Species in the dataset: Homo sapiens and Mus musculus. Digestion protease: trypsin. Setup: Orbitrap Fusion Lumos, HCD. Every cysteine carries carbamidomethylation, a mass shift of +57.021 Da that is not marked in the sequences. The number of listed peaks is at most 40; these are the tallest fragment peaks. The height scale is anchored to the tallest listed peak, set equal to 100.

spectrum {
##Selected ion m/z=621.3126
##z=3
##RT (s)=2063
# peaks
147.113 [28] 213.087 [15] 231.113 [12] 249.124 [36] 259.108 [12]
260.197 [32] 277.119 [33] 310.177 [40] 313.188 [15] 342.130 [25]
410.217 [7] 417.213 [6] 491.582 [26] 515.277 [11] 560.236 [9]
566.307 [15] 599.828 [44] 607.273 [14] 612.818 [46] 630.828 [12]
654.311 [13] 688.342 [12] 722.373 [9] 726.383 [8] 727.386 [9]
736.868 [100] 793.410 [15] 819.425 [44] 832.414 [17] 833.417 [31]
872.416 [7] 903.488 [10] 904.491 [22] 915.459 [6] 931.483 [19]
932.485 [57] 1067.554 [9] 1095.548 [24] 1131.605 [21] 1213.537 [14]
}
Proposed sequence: EFIPDEPSKPPSYDIK
Est. probability: 99%
Error: +0.8 ppm
Share of listed intensity explained: 54%
Protein: Ubiquitin carboxyl-terminal hydrolase 54 (USP54, Q70EL1)
Residues: 612-627
Protein's organism: Homo sapiens
Measured neutral mass: 1860.916 Da
Order taken from the database: E1-F2, P7-K9, P11-D14
Ion assignments:
147.113,y1
260.197,y2
722.373,y6
819.425,y7
410.217,y7++
1131.605,y10
566.307,y10++
630.828,y11++
688.342,y12++
736.868,y13++
491.582,y13+++
793.410,y14++
277.119,b2
259.108,b2-H2O
654.311,b12-NH3++
249.124,a2
213.087,internal PD
313.188,internal PSK
342.130,internal PDE
560.236,internal PPSYD